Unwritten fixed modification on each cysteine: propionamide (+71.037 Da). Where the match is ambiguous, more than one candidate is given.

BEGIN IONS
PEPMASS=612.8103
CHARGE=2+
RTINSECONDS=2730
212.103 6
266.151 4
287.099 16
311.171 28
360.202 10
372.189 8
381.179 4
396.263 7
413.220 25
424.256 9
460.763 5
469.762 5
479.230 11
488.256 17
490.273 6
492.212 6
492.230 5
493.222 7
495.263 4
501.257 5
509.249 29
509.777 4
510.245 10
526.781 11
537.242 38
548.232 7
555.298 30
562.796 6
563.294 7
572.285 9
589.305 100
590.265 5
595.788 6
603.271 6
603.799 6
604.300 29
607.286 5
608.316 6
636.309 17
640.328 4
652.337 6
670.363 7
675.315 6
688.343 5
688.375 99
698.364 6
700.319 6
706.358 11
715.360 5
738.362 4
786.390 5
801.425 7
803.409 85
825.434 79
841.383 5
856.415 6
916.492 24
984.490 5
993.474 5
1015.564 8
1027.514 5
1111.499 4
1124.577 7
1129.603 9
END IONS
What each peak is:
360.202 → y4
488.256 → y5
589.305 → y6
688.375 → y7
825.434 → y8
413.220 → y8++
469.762 → y9++
526.781 → y10++
555.298 → y11++
287.099 → b3
537.242 → b5
636.309 → b6
993.474 → b10
572.285 → y6-NH3
670.363 → y7-H2O
460.763 → y9-H2O++
509.249 → a5
608.316 → a6
603.799 → precursor-H2O++
604.300 → precursor-NH3++
Peptide call: DGNLHVTQGAGR
Chance of being right: 99%
PTMs: none
Chemical formula: C49H81N19O18
Theoretical neutral mass: 1223.6007 Da
Intensity explained: 58%
Cleavages seen: 9 of 11
Specificity: one end was not made by the enzyme
Stretches of unproven order: G9-A10, G11-R12

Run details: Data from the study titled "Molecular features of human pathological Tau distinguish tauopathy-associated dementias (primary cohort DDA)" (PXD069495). organism=Homo sapiens. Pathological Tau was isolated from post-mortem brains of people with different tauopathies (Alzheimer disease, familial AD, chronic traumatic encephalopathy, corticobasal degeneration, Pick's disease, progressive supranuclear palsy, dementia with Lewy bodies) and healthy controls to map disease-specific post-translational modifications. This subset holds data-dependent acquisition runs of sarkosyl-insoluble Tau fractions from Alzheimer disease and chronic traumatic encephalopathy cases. Sample details: material: cerebral cortex; clinical group: Alzheimer disease; extract: sarkosyl-insoluble fraction. Protein cleavage by trypsin. Data acquired on timsTOF Pro.